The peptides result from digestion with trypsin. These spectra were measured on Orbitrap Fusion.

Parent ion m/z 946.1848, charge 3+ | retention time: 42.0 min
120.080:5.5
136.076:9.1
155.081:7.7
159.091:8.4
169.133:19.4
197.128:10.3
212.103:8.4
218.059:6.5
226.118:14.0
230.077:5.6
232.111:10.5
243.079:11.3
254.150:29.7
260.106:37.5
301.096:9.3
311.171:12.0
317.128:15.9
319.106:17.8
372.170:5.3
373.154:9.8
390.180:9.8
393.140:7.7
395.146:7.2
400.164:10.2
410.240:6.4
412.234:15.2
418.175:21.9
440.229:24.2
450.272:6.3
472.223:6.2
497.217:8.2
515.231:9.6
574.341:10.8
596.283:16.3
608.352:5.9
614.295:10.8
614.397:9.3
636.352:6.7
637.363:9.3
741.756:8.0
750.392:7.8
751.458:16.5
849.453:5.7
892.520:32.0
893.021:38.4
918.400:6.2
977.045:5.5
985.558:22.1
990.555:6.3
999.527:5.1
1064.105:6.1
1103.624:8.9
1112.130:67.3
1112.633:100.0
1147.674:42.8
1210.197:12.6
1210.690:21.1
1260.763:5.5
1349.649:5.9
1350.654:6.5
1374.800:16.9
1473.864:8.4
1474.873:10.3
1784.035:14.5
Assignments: y5 (614.40); y6 (751.46); y9 (1147.67); y9(2+) (574.34); y10 (1260.76); y11 (1374.80); y12 (1473.86); y15 (1784.04); y15(2+) (892.52); y16(2+) (985.56); y19(2+) (1112.13); y21(2+) (1210.20); b2 (260.11); b3 (317.13); b4 (418.18); b5 (515.23); b6 (614.30); y16-NH3(2+) (977.05); y19-NH3(2+) (1103.62); b4-H2O (400.16); b5-H2O (497.22); b6-H2O (596.28); a2 (232.11); a4 (390.18); int. PG (155.08); int. PV-CO (169.13); int. PV (197.13); int. PN (212.10); int. C(+57.02)G (218.06); int. VPG (254.15); int. C(+57.02)GT-H2O (301.10); int. PNV (311.17); int. C(+57.02)GT (319.11); int. PNVV (410.24); int. PGVW (440.23); int. PVPGV (450.27); int. PVPGVW (636.35); int. PNVVNL (637.36); imm. W (159.09); y15(2+) M+1 (893.02); y19(2+) M+1 (1112.63); y21(2+) M+1 (1210.69); y12 M+1 (1474.87)
Match: VC(+57.02)GTPVPGVWPNVVNLPLWHTLRPK, 99%
Chemical formula: C133H206N36O31S; Calculated mass: 2835.5370 Da; Matched intensity: 83%; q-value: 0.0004; Neutral mass: 2835.533 Da